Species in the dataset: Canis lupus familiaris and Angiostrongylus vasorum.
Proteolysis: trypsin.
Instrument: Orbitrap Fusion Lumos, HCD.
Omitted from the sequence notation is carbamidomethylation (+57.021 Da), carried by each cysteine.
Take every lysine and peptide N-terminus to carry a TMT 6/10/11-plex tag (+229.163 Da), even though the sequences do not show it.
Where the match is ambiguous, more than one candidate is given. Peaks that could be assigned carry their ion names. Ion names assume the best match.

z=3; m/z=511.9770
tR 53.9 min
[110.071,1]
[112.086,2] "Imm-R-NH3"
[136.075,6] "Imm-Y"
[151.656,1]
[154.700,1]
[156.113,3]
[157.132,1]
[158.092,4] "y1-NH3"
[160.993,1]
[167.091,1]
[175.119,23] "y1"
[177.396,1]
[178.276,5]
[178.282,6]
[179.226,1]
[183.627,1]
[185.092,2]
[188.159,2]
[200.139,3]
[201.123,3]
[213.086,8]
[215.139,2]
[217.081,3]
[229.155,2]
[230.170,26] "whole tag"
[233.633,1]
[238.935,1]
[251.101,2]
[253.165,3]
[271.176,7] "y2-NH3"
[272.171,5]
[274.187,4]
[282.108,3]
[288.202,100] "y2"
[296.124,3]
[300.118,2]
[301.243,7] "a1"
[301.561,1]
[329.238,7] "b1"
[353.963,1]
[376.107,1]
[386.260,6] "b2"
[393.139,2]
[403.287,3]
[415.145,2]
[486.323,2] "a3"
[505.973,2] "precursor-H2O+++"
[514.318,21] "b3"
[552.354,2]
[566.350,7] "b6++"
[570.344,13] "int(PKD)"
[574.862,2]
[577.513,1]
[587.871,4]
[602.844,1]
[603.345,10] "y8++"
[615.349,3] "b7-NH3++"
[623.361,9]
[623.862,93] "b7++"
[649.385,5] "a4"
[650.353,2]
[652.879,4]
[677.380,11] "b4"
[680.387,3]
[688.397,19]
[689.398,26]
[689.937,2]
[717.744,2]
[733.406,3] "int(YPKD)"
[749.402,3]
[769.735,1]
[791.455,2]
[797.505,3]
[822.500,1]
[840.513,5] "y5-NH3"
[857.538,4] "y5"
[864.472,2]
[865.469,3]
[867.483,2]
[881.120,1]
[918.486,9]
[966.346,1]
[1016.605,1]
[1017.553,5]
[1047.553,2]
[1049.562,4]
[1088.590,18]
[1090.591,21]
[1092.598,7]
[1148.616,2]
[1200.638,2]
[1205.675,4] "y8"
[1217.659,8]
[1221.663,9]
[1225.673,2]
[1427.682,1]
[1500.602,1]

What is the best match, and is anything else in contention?
VGQYPKDLR
Certainty: high

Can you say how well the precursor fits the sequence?
Calc. m/z 511.9766, error +0.7 ppm.

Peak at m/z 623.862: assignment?
mz=623.862; ion=b7++; description=the first 7 residues (VGQYPKD), charge 2+